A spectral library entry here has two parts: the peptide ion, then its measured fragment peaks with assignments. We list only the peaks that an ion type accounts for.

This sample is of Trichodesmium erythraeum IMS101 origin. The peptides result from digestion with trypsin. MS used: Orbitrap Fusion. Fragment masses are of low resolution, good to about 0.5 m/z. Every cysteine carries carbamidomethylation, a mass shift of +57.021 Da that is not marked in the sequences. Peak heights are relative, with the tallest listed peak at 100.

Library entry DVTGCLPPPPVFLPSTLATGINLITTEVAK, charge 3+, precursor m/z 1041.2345
(218.05 47) [y2]
(317.23 35) [y3]
(446.25 68) [y4]
(505.19 25) [a5]
(533.14 34) [b5]
(547.25 93) [y5]
(628.23 37) [b6-18]
(646.23 53) [b6]
(648.31 81) [y6]
(761.41 41) [y7]
(865.25 20) [y17^2+]
(874.50 48) [y8]
(919.45 20) [b9-18]
(988.52 38) [y9]
(1001.95 25) [b20-18^2+]
(1133.56 48) [b11]
(1158.72 69) [y11]
(1159.59 44) [y11 M+1]
(1259.68 100) [y12]
(1260.68 38) [y12 M+1]
(1330.63 56) [y13]
(1331.60 27) [y13 M+1]
Assignment confidence: 0.99

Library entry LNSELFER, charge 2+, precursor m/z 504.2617
(158.06 9) [y1-17]
(175.09 38) [y1]
(200.10 6) [a2]
(211.17 11) [b2-17]
(228.18 17) [b2]
(286.15 5) [y2-18]
(287.16 15) [a3 or y2-17]
(298.15 5) [b3-17]
(304.16 34) [y2]
(315.17 6) [b3]
(416.17 12) [a4]
(427.10 12) [b4-17]
(434.20 9) [y3-17]
(451.23 32) [y3]
(546.31 5) [y4-18]
(547.27 8) [y4-17]
(564.31 54) [y4]
(565.33 26) [y4 M+1]
(693.35 25) [y5]
(694.36 9) [y5 M+1]
(780.36 100) [y6]
(781.35 37) [y6 M+1]
(877.39 19) [y7-17]
(894.40 38) [y7]
(895.41 19) [y7 M+1]
Assignment confidence: 0.99

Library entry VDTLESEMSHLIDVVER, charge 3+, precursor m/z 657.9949
(175.16 31) [y1]
(187.14 69) [a2]
(197.11 7) [b2-18]
(215.15 68) [b2]
(287.13 8) [y2-17]
(298.17 18) [b3-18]
(304.14 9) [y2]
(316.13 26) [b3]
(403.19 17) [y3]
(490.76 17) [y8^2+]
(502.30 69) [y4]
(503.28 20) [y4 M+1]
(534.27 14) [y9^2+]
(599.82 13) [y10^2+]
(617.33 55) [y5]
(618.30 23) [y5 M+1]
(655.24 7) [y11-18^2+]
(708.34 45) [y12^2+]
(730.38 100) [y6]
(731.41 51) [y6 M+1]
(763.35 16) [y13-18^2+]
(772.84 42) [y13^2+]
(829.40 22) [y14^2+]
(843.48 90) [y7]
(844.46 62) [y7 M+1]
(879.92 16) [y15^2+]
(937.39 11) [y16^2+]
(980.53 48) [y8]
(981.50 38) [y8 M+1]
(1067.54 58) [y9]
(1068.53 50) [y9 M+1]
(1198.62 26) [y10]
(1327.61 8) [y11]
(1414.69 10) [y12]
Assignment confidence: 0.99